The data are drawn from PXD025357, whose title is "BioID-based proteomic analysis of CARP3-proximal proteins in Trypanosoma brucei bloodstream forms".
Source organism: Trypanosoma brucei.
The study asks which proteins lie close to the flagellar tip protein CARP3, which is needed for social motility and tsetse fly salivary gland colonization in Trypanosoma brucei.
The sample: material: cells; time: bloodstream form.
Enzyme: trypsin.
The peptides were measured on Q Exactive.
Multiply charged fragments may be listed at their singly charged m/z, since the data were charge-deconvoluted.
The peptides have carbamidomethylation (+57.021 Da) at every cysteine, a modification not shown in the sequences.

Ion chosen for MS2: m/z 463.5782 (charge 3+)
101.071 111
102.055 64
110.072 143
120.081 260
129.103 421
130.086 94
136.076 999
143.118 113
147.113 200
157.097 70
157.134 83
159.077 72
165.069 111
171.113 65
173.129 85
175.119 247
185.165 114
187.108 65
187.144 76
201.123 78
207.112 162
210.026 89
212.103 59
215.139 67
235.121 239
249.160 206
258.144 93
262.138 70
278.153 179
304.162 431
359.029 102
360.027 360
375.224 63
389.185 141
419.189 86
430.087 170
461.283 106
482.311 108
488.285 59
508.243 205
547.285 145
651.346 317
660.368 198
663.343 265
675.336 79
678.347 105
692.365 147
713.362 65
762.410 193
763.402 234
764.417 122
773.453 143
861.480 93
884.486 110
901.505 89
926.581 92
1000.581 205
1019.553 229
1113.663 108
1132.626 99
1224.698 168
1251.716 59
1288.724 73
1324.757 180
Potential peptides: {"IPHVYTGLTEMK": 0.90}
Modified residues: none | Formula: C63H101N15O18S | Theoretical neutral mass: 1387.7170 Da | Precursor error: -3.0 ppm | Bond coverage: 4 of 11 | From protein: H(+)-transporting two-sector ATPase (Tb04.5E12.370, Q580D6) | Position in protein: 568-579 | Organism: Trypanosoma brucei | Measured neutral mass: 1387.713 Da
Matched peaks:
  136.08 Imm-Y
  129.10 y1-H2O
  508.24 y4
  147.11 y1
  278.15 y2
  547.29 b10-H2O 2+
  110.07 Imm-H
  389.19 y3-H2O
  678.35 y6
  130.09 y1-NH3
  102.06 Imm-E